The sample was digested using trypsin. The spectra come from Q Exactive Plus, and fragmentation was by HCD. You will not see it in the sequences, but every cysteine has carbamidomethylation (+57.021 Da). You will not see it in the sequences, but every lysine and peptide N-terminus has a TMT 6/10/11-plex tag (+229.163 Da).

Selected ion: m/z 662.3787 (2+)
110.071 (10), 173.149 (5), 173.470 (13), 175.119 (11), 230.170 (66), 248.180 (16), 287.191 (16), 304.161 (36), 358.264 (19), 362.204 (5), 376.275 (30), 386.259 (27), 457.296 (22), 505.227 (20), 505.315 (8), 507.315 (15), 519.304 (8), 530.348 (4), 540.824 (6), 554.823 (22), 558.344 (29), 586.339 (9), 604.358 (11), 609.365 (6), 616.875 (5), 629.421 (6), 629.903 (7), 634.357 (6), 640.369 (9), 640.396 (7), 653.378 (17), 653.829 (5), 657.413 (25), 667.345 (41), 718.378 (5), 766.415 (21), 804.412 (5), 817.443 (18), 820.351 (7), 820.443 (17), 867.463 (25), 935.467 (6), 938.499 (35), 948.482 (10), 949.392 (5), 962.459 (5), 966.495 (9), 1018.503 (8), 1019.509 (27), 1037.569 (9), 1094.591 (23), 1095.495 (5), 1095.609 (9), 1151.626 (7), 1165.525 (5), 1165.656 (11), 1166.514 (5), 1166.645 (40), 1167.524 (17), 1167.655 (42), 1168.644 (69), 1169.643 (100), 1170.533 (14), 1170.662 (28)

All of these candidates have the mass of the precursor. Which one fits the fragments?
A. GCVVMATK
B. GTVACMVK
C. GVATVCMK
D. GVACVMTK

Option C. Tally of matched b and y ions: 4 for A, 7 for B, 14 for C and 8 for D.

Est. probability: 99%
Identified fragments:
230.170: whole tag
287.191: b1
358.264: a2
376.275: y1
386.259: b2
457.296: b3
507.315: y2
530.348: a4
558.344: b4
629.421: a5
653.378: parent-H2O^2+
657.413: b5
667.345: y3
766.415: y4
817.443: b6
867.463: y5
938.499: y6
948.482: b7
1037.569: y7